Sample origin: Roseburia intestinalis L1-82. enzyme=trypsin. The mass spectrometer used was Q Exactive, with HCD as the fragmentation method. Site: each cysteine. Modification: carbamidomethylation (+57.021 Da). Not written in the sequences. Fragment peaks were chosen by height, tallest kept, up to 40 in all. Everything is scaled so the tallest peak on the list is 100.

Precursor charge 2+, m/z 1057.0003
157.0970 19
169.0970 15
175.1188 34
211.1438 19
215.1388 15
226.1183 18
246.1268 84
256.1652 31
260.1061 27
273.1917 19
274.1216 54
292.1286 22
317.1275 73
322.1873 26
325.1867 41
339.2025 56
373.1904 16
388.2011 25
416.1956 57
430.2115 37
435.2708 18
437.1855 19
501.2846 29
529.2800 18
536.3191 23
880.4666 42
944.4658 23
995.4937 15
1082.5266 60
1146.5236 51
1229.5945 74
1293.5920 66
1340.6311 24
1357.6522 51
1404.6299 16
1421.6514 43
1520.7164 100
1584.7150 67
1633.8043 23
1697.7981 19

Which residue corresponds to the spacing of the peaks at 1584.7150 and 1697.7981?
The residue mass of leucine or isoleucine (L/I) is 113.0841, which matches the gap of 113.0831.

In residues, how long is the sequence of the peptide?
The peptide is 17 residues long.

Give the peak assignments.
y1+ 175.12, y2+ 322.19, y3+ 435.27, y4+ 536.32, y7+ 944.47, y9+ 1146.52, y10+ 1293.59, y11+ 1421.65, y12+ 1584.72, y13+ 1697.80, b2+ 157.10, b3+ 256.17, b4+ 416.20, b5+ 529.28, y7-CH4SO+ 880.47, y8-CH4SO+ 995.49, y9-CH4SO+ 1082.53, y10-CH4SO+ 1229.59, y11-CH4SO+ 1357.65, y11-NH3+ 1404.63, y12-CH4SO+ 1520.72, y13-CH4SO+ 1633.80, a4+ 388.20, a5+ 501.28, int GVC 317.13, int VCI 373.19, int GVCI 430.21, int CIY 437.19

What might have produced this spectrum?
VGVCIYQFSDNFM[Oxidation]TLFR [99%]

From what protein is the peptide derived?
D-galactose/methyl-galactoside binding periplasmic protein MglB (mglB_1, C7G6J4), residues 80 to 96.

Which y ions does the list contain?
y1, y2, y3, y4, y7, y9, y10, y11, y12 and y13.

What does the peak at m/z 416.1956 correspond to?
The peak at m/z 416.1956 comes from b4+, that is, the first 4 residues (VGVC), charge 1+.